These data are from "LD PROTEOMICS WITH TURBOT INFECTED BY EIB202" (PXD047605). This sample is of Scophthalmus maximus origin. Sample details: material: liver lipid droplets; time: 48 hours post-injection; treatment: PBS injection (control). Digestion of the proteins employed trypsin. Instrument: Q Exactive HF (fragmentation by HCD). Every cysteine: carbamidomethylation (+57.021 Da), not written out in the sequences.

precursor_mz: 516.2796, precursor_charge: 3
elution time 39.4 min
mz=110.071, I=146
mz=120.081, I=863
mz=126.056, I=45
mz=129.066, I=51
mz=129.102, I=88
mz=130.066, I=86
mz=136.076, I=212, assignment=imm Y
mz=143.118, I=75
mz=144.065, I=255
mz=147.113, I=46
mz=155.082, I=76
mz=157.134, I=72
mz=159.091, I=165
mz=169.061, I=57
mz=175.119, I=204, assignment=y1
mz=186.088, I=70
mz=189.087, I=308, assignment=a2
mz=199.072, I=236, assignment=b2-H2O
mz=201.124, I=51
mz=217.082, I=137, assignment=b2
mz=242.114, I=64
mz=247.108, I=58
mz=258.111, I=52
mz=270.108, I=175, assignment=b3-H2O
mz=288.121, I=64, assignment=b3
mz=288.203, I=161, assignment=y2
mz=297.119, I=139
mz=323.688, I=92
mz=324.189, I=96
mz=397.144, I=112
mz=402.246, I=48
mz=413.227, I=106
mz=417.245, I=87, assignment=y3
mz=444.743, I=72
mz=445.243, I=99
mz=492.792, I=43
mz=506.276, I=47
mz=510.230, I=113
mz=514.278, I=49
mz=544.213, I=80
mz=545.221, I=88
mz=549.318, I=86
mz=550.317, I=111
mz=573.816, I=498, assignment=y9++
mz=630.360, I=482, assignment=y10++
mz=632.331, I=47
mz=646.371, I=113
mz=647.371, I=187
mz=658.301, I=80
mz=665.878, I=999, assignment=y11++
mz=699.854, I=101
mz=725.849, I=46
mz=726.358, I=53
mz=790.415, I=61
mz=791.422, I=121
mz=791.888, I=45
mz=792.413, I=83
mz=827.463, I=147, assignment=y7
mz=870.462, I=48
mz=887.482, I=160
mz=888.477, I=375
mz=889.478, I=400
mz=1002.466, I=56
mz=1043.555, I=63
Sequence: DTALYRPALEELR (prob. 99%)
Chemical formula: C68H111N19O22
Precursor error: +1.2 ppm